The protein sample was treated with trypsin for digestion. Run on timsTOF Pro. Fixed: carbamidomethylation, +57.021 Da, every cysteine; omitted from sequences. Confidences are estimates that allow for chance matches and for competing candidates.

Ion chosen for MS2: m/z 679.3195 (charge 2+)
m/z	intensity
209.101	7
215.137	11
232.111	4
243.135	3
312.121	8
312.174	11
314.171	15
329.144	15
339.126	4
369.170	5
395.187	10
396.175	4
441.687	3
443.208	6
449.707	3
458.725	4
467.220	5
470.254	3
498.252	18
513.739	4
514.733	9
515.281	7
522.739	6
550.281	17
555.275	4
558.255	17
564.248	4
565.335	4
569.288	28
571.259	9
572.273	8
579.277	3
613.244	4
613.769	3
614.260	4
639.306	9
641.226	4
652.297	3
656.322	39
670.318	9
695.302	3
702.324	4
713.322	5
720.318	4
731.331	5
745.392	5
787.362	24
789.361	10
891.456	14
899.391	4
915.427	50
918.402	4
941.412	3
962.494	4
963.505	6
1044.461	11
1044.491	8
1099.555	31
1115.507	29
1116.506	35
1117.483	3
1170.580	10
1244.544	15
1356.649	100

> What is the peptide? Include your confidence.
LEAEQMSAWHR [99%]

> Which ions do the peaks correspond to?
215.137 = a2, 243.135 = b2, 312.174 = y2, 314.171 = b3, 329.144 = int(AEQ), 443.208 = b4, 449.707 = y7-NH3^2, 498.252 = y3, 513.739 = y8-H2O^2, 522.739 = y8^2, 558.255 = y9^2, 569.288 = y4, 613.769 = y10-H2O^2, 614.260 = y10-NH3^2, 639.306 = y5-NH3, 656.322 = y5, 670.318 = prec-H2O^2, 702.324 = b6, 787.362 = y6, 915.427 = y7, 1044.461 = y8, 1115.507 = y9, 1116.506 = y9 iso1, 1244.544 = y10

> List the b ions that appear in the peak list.
b2, b3, b4 and b6.

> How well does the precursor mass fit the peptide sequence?
The theoretical m/z is 679.3195, which gives an error of 0.0 ppm.

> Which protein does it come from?
Cupin superfamily protein (CCNA_00552, A0A0H3C403), residues 58 to 68.